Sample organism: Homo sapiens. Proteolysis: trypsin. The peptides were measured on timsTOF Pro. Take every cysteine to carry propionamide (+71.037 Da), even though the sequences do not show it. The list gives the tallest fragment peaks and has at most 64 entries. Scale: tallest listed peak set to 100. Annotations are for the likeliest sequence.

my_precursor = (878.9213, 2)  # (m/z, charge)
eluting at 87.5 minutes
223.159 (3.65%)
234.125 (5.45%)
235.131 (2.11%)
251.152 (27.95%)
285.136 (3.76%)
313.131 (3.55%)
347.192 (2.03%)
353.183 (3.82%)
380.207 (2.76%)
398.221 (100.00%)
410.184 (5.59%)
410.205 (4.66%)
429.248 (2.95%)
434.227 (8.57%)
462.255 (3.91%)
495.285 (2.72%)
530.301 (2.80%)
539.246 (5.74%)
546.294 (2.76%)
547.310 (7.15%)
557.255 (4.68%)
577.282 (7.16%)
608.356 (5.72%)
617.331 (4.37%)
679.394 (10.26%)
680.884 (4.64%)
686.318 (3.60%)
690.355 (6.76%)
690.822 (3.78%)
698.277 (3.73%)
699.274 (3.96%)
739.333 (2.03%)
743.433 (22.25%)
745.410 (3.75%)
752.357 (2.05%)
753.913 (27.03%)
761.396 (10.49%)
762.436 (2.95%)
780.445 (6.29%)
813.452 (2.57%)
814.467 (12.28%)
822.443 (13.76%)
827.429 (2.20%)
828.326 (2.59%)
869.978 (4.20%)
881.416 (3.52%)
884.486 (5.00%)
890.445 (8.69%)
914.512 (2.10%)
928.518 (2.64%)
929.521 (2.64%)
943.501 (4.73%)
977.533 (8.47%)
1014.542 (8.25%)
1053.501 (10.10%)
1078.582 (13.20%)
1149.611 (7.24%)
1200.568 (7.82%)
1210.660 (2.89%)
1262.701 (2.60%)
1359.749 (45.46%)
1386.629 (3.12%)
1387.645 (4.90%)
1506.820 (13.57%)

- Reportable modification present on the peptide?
  Negative.

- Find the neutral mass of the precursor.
  Applying (m/z − 1.00728) × 2 yields 1755.828 Da.

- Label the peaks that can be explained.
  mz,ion
462.255,y3
577.282,y4
690.355,y5
761.396,y6
890.445,y7
1053.501,y8
1200.568,y9
1386.629,y11
557.255,b5
353.183,b3-H2O
410.205,b4-H2O
539.246,b5-H2O
686.318,b6-H2O

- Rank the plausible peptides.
  EQLGEFYEALDCLR - 99%
Likely also present: IHFPLATYAPVISAEK (2+, m/z 878.99): b2 251.152, y3 347.192, b3 398.221, y4 434.227, y5 547.310, b5 608.356, b6 679.394, y7 743.433, y8 814.467, b8 943.501, y9 977.533, b9 1014.542, y10 1078.582, y11 1149.611, b11 1210.660, y12 1262.701, y13 1359.749, y14 1506.820